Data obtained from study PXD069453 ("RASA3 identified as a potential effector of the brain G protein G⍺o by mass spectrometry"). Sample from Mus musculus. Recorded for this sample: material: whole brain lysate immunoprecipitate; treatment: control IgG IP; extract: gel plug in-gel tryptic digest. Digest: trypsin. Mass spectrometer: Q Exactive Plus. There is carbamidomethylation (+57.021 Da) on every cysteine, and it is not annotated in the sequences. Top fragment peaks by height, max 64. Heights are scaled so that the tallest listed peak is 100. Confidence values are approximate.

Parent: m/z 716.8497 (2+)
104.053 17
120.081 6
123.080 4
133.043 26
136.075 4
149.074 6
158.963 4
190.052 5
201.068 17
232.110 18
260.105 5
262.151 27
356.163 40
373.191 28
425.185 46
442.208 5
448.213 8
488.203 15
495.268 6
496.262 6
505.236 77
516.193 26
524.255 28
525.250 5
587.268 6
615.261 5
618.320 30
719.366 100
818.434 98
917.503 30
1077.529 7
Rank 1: (pyro)-QLMCVVTLGGESR [very strong, 99%]
Formula: C59H101N17O20S2; Monoisotopic mass: 1431.6850 Da; Precursor mass error: -0.1 ppm; Matched intensity: 74%; Bonds covered: 8 of 12; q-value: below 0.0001; Source protein: Intercellular adhesion molecule 5 (Icam5, Q60625); Location: 299-311; Order taken from the database: Q1-M3, G10-E11, S12-R13
Peak identities: y7 = 719.37 | y8 = 818.43 | y5 = 505.24 | b3 = 356.16 | y6 = 618.32 | y9 = 917.50 | y2 = 262.15 | immonium C(cam) = 133.04 | b4 = 516.19 | int. CV-CO = 232.11 | immonium M = 104.05 | y4 = 448.21 | y10 = 1077.53 | a5 = 587.27 | b5 = 615.26 | int. CV = 260.11